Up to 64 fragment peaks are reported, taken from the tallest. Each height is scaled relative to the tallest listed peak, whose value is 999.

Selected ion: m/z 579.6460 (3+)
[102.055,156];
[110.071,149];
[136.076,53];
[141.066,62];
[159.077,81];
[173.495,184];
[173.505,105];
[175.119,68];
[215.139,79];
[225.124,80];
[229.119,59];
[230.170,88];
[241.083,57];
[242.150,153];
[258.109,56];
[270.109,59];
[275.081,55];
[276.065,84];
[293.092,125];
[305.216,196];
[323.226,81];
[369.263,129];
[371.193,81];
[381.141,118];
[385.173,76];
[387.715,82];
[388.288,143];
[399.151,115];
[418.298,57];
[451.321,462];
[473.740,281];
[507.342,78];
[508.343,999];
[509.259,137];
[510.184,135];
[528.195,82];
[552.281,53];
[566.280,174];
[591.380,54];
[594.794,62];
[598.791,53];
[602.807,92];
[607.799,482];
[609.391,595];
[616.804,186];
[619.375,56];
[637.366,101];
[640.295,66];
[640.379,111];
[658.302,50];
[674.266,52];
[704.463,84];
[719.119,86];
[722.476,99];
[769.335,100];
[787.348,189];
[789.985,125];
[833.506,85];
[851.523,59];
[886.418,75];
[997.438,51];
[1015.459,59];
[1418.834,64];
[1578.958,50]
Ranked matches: {"IQEEGTEVELTGK(tmtpro)": "very high"}
PTMs: a TMTpro tag on K13
Calculated monoisotopic mass: 1735.9164 Da
Precursor error: -0.2 ppm
Intensity explained: 48%
Bonds covered: 9 of 12
Organism: Bos taurus
Precursor neutral mass: 1735.916 Da
Fragment annotation: E immonium (102.055), int GT-H2O (141.066), int GT (159.077), int LT (215.139), b2-NH3 (225.124), int EV (229.119), b2 (242.150), int QE (258.109), cleaved tag (305.216), b3 (371.193), y1 (451.321), y2 (508.343), y3-H2O (591.380), y3 (609.391), b6-H2O (640.295), b6 (658.302), y4-H2O (704.463), y4 (722.476), b7-H2O (769.335), b7 (787.348), y5-H2O (833.506), y5 (851.523), b8 (886.418), b9 (1015.459)

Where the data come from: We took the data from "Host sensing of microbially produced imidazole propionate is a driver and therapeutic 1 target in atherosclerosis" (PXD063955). Organism: Mus musculus. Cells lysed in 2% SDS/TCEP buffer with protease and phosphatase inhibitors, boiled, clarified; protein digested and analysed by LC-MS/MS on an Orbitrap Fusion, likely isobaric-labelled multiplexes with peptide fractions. Digestion enzyme: trypsin. Mass spectrometer: Orbitrap Fusion. Fragmentation method: HCD.